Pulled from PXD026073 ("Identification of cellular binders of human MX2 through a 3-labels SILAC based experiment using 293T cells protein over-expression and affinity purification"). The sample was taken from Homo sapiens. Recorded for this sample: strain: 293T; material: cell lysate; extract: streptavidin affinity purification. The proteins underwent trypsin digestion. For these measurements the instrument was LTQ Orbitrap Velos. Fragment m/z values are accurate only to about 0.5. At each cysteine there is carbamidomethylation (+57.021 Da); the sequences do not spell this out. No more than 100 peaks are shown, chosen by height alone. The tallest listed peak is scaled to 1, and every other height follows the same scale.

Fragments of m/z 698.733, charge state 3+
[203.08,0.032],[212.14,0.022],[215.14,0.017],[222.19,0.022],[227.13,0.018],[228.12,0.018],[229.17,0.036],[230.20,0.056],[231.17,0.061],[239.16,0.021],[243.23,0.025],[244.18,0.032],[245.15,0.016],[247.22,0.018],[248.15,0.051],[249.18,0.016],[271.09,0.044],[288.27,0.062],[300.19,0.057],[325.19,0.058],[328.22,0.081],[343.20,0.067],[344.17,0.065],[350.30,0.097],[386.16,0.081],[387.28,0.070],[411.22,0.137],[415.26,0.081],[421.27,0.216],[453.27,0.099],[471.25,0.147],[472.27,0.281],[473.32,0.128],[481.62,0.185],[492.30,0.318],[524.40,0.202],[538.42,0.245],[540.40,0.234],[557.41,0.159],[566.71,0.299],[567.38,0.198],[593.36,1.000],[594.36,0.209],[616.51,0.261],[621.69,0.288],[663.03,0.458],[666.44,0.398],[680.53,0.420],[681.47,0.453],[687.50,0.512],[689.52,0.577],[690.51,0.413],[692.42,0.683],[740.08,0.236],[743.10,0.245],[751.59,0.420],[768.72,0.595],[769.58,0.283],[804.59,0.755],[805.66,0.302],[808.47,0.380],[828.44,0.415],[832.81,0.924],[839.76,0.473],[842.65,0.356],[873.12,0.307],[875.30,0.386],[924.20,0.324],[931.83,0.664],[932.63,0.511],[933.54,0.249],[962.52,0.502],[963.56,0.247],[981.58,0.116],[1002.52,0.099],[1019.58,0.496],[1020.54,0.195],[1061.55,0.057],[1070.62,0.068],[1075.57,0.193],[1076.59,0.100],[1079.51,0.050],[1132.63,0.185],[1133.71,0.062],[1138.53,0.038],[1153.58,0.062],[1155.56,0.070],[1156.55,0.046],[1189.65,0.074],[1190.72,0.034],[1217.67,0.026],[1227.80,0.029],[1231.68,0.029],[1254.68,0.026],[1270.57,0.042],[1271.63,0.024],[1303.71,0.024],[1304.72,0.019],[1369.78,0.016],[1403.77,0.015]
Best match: DK[+4.0251]YPNLQVIGGNVVTAAQAK[+4.0251]
Confidence in the match: near certain
Alternatives: none found
Calculated mass: 2093.1721 Da | Explained intensity: 40% | Cleavages seen: 13 of 19 | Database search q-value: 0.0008 | From protein: Inosine-5'-monophosphate dehydrogenase 2 (IMPDH2, P12268) | Taxon: Homo sapiens | Measured neutral mass: 2093.177 Da | Stretches of unproven order: D1-K2, P4-L6, V8-I9, A19-K20
Identified fragments: 222.19 [y2], 230.20 [b2-18], 231.17 [b2-17], 248.15 [b2], 350.30 [y3], 411.22 [b3], 421.27 [y4], 453.27 [y9(2+)], 481.62 [y10(2+) or b8(2+)], 492.30 [y5], 538.42 [b9(2+)], 566.71 [y12(2+) or b10(2+)], 593.36 [y6], 594.36 [y6+i], 616.51 [y13(2+)], 680.53 [y14(2+)], 692.42 [y7], 751.59 [b14(2+)], 828.44 [b16-18(2+)], 842.65 [y17(2+)], 873.12 [b17(2+)], 924.20 [y18(2+)], 962.52 [y10 or b8], 1002.52 [y11-17], 1019.58 [y11], 1020.54 [y11+i], 1075.57 [b9], 1076.59 [b9+i], 1132.63 [y12 or b10], 1189.65 [b11], 1190.72 [b11+i], 1231.68 [y13], 1303.71 [b12], 1304.72 [b12+i]